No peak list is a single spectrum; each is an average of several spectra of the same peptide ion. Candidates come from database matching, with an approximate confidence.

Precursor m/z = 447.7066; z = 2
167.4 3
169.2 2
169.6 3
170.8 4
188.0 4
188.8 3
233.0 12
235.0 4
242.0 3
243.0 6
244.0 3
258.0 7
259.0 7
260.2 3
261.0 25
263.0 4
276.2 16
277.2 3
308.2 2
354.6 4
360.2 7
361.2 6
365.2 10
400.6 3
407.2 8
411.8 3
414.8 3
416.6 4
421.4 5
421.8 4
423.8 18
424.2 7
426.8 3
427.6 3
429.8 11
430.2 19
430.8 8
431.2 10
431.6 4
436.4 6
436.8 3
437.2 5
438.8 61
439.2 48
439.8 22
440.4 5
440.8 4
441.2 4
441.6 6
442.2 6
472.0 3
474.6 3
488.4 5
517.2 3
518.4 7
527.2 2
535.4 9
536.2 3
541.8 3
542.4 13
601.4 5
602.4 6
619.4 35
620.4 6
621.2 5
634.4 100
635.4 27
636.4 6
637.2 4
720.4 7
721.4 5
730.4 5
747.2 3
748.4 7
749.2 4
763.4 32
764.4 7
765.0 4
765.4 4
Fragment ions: a2+ (233.0); b2+ (261.0); y2+ (276.2); b3+ (360.2); y3+ (407.2); parent-H2O++ (438.8); y4+ (535.4); b5+ (619.4); b5+ isotope (620.4); y5+ (634.4); y5+ isotope (635.4); b6-H2O+ (730.4); b6+ (748.4); y6+ (763.4); y6+ isotope (764.4)
Peptide: MEVQMEK [99%]
PTMs: none; Monoisotopic mass: 893.3987 Da; Share of listed intensity explained: 48%; Bonds covered: 6 of 6; Order not shown by the fragments: none

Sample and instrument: The sample was obtained from Danio rerio. Ion dissociation was performed by CID. MS2 resolution: low (0.5 m/z tolerance).